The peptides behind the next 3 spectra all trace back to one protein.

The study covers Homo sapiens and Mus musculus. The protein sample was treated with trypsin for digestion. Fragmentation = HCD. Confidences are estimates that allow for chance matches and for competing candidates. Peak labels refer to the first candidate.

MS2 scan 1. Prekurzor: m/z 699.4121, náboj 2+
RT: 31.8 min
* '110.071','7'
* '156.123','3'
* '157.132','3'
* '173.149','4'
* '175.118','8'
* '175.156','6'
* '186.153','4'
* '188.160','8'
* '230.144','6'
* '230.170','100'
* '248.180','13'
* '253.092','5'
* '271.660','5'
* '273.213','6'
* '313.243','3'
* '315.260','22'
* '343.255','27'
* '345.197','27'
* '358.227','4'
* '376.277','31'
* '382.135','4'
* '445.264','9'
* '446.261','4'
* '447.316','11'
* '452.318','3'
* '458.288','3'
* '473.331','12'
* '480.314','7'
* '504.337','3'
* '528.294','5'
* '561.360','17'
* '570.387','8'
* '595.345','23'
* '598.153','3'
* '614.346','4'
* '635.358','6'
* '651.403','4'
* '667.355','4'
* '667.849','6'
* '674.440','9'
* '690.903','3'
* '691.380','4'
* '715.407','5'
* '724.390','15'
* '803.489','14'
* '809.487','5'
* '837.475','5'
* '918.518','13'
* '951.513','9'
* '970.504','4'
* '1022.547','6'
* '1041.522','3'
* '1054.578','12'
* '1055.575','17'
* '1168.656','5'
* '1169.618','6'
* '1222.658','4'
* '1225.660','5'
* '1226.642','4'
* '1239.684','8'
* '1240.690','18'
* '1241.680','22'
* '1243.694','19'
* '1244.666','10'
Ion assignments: y1 +K[TMT6plex] at 376.28, y2 +A at 447.32, y3 +N at 561.36, y4 +I at 674.44, y5 +E at 803.49, y6 +D at 918.52, y7 +H at 1055.58, y7++ at 528.29, b1 +[TMT6plex]-L at 343.26, b2 +H at 480.31, b3 +D at 595.35, b4 +E at 724.39, b5 +I at 837.48, b6 +N at 951.51, b7 +A at 1022.55, a1 at 315.26, a2 at 452.32, precursor-NH3++ at 690.90, imm H at 110.07, cleaved tag at 230.17
Matches:
1. [TMT6plex]-LHDEINAK[TMT6plex] - secure, 99%

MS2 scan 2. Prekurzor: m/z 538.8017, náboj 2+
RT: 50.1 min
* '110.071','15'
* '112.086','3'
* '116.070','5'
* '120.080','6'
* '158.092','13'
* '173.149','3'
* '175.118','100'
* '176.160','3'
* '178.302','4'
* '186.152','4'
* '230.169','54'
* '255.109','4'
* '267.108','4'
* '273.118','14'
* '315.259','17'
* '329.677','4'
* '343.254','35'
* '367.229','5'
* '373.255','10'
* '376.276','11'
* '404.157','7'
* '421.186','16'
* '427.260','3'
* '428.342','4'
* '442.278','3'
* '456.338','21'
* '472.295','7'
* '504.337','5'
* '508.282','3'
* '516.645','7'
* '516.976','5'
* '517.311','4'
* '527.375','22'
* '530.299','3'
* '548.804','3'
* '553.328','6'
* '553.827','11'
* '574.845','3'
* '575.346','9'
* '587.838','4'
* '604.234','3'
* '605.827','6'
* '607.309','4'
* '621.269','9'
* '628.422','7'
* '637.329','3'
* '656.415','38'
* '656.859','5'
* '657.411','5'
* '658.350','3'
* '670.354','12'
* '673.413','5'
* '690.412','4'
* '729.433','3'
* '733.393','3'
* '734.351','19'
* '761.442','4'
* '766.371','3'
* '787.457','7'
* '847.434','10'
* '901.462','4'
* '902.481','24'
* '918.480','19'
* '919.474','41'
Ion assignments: y1 +R at 175.12, y3 +MD at 421.19, y5 +AE at 621.27, y6 +I at 734.35, b1 +[TMT6plex]-L at 343.25, b2 +I at 456.34, b3 +A at 527.38, b4 +E at 656.42, b5 +M at 787.46, b6 +D at 902.48, y1-NH3 at 158.09, y2-NH3 at 273.12, y3-NH3 at 404.16, y5-NH3 at 604.23, a1 at 315.26, a2 at 428.34, a4 at 628.42, imm R-NH3 at 112.09, cleaved tag at 230.17
Matches:
1. [TMT6plex]-LIAEMDR - secure, 99%

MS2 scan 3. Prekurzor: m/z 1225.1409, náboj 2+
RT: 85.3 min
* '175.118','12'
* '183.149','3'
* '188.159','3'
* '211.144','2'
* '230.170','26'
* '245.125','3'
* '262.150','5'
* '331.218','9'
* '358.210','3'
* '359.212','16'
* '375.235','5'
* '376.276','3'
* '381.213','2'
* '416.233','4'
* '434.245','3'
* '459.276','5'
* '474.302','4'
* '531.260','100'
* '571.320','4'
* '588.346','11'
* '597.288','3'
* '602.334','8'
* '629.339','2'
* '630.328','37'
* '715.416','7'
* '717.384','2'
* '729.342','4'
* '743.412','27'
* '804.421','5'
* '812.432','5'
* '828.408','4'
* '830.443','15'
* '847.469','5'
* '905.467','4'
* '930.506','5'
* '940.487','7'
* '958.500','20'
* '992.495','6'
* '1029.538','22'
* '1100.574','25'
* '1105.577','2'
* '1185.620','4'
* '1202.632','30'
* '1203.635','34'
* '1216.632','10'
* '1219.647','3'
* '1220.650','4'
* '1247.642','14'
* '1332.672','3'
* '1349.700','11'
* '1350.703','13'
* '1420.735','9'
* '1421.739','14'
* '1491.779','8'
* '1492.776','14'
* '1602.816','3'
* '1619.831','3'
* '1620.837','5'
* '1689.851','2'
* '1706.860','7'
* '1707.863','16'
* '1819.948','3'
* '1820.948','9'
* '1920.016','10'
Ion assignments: y1 +R at 175.12, y2 +S at 262.15, y3 +L at 375.24, y4 +V at 474.30, y5 +N at 588.35, y6 +E at 717.38, y7 +S at 804.42, y8 +T at 905.47, y9 +S at 992.50, y10 +L at 1105.58, y11 +P at 1202.63, y12 +F at 1349.70, y13 +A at 1420.74, y14 +A at 1491.78, y15 +Q at 1619.83, y16 +S at 1706.86, y17 +L at 1819.95, b1 +[TMT6plex]-E at 359.21, b2 +G at 416.23, b3 +D at 531.26, b4 +V at 630.33, b5 +L at 743.41, b6 +S at 830.44, b7 +Q at 958.50, b8 +A at 1029.54, b9 +A at 1100.57, b10 +F at 1247.64, y2-NH3 at 245.13, y3-NH3 at 358.21, y5-NH3 at 571.32, y12-NH3 at 1332.67, y15-NH3 at 1602.82, y16-NH3 at 1689.85, b6-H2O at 812.43, b7-H2O at 940.49, a1 at 331.22, a4 at 602.33, a5 at 715.42, a7 at 930.51, a10 at 1219.65, precursor-NH3++ at 1216.63, PL-CO internal at 183.15, PL internal at 211.14, cleaved tag at 230.17, y11 iso1 at 1203.64, a10 iso1 at 1220.65, y12 iso1 at 1350.70, y13 iso1 at 1421.74, y14 iso1 at 1492.78, y15 iso1 at 1620.84
Matches:
1. [TMT6plex]-EGDVLSQAAFPLSTSENVLSR - secure, 99%

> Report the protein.
Golgb1 protein (Golgb1, B2RWW2, Mus musculus).